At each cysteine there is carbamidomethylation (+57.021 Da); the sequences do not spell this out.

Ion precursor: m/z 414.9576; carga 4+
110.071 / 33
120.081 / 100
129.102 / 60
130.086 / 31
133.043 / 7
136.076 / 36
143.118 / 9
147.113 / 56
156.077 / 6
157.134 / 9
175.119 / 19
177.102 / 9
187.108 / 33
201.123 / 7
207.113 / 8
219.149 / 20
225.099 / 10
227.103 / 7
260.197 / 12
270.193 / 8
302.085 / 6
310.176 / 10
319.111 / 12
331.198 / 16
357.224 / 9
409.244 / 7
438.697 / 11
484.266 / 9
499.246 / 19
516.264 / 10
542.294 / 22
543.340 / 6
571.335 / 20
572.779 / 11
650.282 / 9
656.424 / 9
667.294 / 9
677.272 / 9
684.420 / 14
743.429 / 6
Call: KDDPGHPEVCIVYK - highly likely, 90%
Elemental formula: C73H113N19O23S; Theoretical neutral mass: 1655.7977 Da; Explained intensity: 38%; Cleavages seen: 5 of 13; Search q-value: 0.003; Neutral mass: 1655.801 Da
Interpreted peaks: 110.071 is imm. H, 129.102 is y1-18, 130.086 is y1-17, 133.043 is imm. C(cam), 136.076 is imm. Y, 147.113 is y1, 227.103 is b2-17, 310.176 is y2, 409.244 is y3, 438.697 is b8^2, 650.282 is b6

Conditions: Protease: trypsin. Spectra were acquired by HCD fragmentation; the instrument was Orbitrap Exploris 480.